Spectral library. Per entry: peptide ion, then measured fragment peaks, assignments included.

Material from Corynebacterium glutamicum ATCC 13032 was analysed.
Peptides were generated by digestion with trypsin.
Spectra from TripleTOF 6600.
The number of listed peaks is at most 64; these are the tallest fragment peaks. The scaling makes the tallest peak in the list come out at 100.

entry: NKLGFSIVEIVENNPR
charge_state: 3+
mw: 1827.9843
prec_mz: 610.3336
ions:
  - [110.071, 14.39]
  - [120.081, 46.07, "Imm-F"]
  - [129.104, 24.48]
  - [175.120, 22.25, "y1"]
  - [185.143, 22.58]
  - [195.089, 15.38]
  - [201.115, 14.93]
  - [209.096, 24.50]
  - [226.108, 18.21]
  - [229.119, 25.81, "int. VE"]
  - [235.116, 13.12]
  - [243.139, 22.99]
  - [255.146, 44.12, "y2-NH3"]
  - [272.174, 38.28, "y2"]
  - [274.119, 12.68]
  - [311.178, 8.11]
  - [324.186, 9.91]
  - [327.203, 8.06]
  - [338.222, 8.06, "b3-H2O"]
  - [341.123, 8.06]
  - [342.198, 11.30]
  - [356.230, 11.27, "b3"]
  - [360.172, 8.72]
  - [369.191, 21.40, "y3-NH3"]
  - [380.202, 14.97]
  - [387.205, 14.29]
  - [389.172, 8.29]
  - [392.253, 8.29]
  - [408.226, 9.46]
  - [411.236, 13.77]
  - [424.242, 8.18]
  - [449.212, 12.89]
  - [456.261, 12.89]
  - [471.254, 13.76]
  - [483.229, 17.54, "y4-NH3"]
  - [493.227, 8.50]
  - [500.258, 46.75, "y4"]
  - [528.281, 8.49]
  - [543.283, 14.33, "b5-NH3"]
  - [557.291, 11.51]
  - [560.272, 11.27]
  - [561.303, 9.46]
  - [567.286, 8.28]
  - [573.337, 11.72]
  - [578.315, 10.53]
  - [612.323, 16.35]
  - [629.301, 100.00, "y5"]
  - [647.350, 48.90, "b6"]
  - [664.335, 8.49]
  - [677.409, 11.07]
  - [679.292, 9.46]
  - [711.385, 11.27]
  - [725.379, 9.46]
  - [728.370, 85.30, "y6"]
  - [742.428, 12.92, "b7-H2O"]
  - [760.438, 32.15, "b7"]
  - [824.407, 12.89]
  - [841.450, 54.30, "y7"]
  - [874.494, 10.53]
  - [952.489, 12.89, "y8-H2O"]
  - [970.485, 36.94, "y8"]
  - [988.546, 15.93, "b9"]
  - [1035.595, 13.17]
  - [1069.546, 17.52, "y9"]
Confidence in the match: 99%

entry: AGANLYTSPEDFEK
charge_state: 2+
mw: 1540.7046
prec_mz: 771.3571
ions:
  - [120.081, 10.96, "Imm-F"]
  - [129.069, 32.76, "b2"]
  - [130.086, 13.89, "y1-NH3"]
  - [136.076, 23.00, "Imm-Y"]
  - [141.068, 13.54]
  - [147.114, 15.58, "y1"]
  - [155.082, 25.12]
  - [186.089, 32.45]
  - [197.128, 21.26]
  - [198.094, 11.40]
  - [199.107, 14.93]
  - [200.127, 45.00]
  - [227.100, 28.56]
  - [228.132, 20.01]
  - [235.111, 17.50]
  - [240.141, 11.08]
  - [243.111, 38.04, "int. GAN"]
  - [254.150, 12.46]
  - [258.145, 23.56, "y2-H2O"]
  - [268.163, 13.13]
  - [269.126, 41.06]
  - [276.157, 9.45, "y2"]
  - [277.125, 13.98]
  - [297.120, 12.03, "b4-NH3"]
  - [311.170, 14.76]
  - [313.191, 11.29]
  - [314.144, 28.61, "b4"]
  - [325.185, 9.68]
  - [328.197, 9.70]
  - [339.173, 9.72]
  - [342.130, 100.00, "int. PED"]
  - [346.155, 9.45]
  - [356.191, 12.52]
  - [382.211, 35.86]
  - [391.189, 7.73]
  - [410.199, 7.97, "b5-NH3"]
  - [411.152, 8.61]
  - [417.208, 9.30]
  - [423.227, 27.93, "y3"]
  - [429.163, 31.20, "int. SPED"]
  - [431.188, 8.59]
  - [461.201, 31.37]
  - [474.230, 14.61]
  - [489.199, 24.38, "int. PEDF"]
  - [503.218, 7.97]
  - [521.218, 10.31, "y4-NH3"]
  - [538.246, 30.49, "y4"]
  - [540.200, 7.53]
  - [545.273, 12.03]
  - [548.238, 12.27]
  - [576.244, 8.61]
  - [590.255, 12.92]
  - [618.239, 17.42]
  - [636.248, 6.25]
  - [667.300, 7.97, "y5"]
  - [677.278, 7.20]
  - [705.272, 6.77]
  - [728.318, 7.73]
  - [743.277, 7.00]
  - [746.339, 7.73, "y6-H2O"]
  - [764.346, 84.77, "y6"]
  - [851.383, 26.42, "y7"]
  - [952.430, 35.23, "y8"]
  - [1115.493, 20.00, "y9"]
Confidence in the match: 99%